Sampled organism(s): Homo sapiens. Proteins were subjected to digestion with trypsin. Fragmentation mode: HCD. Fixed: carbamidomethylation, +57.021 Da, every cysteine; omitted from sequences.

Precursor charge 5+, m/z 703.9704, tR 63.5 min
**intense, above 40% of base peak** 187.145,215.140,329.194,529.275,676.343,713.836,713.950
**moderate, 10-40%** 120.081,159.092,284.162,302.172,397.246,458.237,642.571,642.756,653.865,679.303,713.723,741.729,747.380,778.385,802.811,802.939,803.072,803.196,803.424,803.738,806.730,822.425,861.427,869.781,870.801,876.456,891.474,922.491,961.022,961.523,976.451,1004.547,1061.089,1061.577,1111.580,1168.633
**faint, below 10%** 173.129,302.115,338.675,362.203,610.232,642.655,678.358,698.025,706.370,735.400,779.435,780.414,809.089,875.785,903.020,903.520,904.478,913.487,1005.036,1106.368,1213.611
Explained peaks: 329.194 [y3], 458.237 [y4], 529.275 [y5], 676.343 [y6], 338.675 [y6(2+)], 747.380 [y7], 861.427 [y8], 976.451 [y9], 215.140 [b2], 302.172 [b3], 284.162 [b3-H2O], 397.246 [b4-H2O], 1168.633 [b23-NH3(2+)], 187.145 [a2], 302.115 [internal WD], 120.081 [imm F], 159.092 [imm W]
Best match: TLSLPVVVIVHGSQDHNATATVLWDNAFAEPGR isolated at M+1 - 90%
Modified residues: none | Molecular formula: C157H244N44O48 | From protein: Signal transducer and activator of transcription 5A (STAT5A, P42229) | Protein's organism: Homo sapiens | Measured neutral mass: 3514.816 Da (M+1 peak) | Order taken from the database: T1-L2, L4-W24, P31-R33